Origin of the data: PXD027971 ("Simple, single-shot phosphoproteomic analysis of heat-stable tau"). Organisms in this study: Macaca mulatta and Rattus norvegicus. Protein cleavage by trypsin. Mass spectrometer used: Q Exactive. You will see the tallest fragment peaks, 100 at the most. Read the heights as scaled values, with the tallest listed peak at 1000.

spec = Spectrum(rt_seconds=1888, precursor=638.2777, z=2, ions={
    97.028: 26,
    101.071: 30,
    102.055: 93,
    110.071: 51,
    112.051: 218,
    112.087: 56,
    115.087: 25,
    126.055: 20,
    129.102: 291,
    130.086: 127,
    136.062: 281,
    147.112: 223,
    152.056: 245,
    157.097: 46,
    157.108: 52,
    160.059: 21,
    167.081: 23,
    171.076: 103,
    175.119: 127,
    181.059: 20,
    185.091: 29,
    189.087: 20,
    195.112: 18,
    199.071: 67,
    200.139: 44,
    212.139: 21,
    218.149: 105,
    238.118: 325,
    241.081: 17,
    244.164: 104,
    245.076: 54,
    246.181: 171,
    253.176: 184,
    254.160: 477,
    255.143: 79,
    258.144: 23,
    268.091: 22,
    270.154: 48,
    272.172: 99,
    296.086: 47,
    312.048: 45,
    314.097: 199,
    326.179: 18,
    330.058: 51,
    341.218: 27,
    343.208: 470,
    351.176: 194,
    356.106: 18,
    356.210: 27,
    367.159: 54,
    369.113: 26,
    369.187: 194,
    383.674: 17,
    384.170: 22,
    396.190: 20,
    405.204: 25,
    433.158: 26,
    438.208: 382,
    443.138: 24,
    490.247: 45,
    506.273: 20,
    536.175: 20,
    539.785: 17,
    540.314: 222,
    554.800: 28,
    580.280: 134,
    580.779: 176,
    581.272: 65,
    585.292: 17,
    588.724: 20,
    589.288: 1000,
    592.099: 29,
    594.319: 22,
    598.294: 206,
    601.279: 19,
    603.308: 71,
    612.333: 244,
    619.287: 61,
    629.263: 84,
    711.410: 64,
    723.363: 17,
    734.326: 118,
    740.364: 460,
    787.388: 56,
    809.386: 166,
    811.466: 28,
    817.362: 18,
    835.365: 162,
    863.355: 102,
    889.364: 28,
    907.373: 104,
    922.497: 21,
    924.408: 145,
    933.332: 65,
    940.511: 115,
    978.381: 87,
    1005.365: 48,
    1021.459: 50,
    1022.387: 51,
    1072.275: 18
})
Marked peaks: y1 +R (175.12), y2 +P (272.17), y3 +A (343.21), y7 (740.36), y8 +S[Phospho] (907.37), y9 +D (1022.39), b2 +RP (254.16), b3 +D (369.19), b8 (933.33), y1-H2O (157.11), y2-NH3 (255.14), y3-NH3 (326.18), y8-H3PO4 (809.39), y8-H2O (889.36), y8-H3PO4++ (405.20), y9-H3PO4 (924.41), y9-NH3 (1005.37), y10-H3PO4 (1021.46), b3-H2O (351.18), b4-H3PO4 (438.21), b8-H3PO4 (835.37), p-H3PO4++ (589.29), p-H2O++ (629.26), immonium Q (101.07), immonium R-NH3 (112.09)
Peptide: RPDS[Phospho]PGQDAPR
How sure: 0.99
Monoisotopic mass: 1274.5405 Da | Share of listed intensity explained: 44% | Backbone bonds with an ion: 6 of 10 | Source protein: APC membrane recruitment protein 2 (Amer2, A0A0G2JWK6) | Residues: 240-250 | Organism: Rattus norvegicus | Neutral mass: 1274.541 Da | Residues the ladder does not order: R1-P2, P5-D8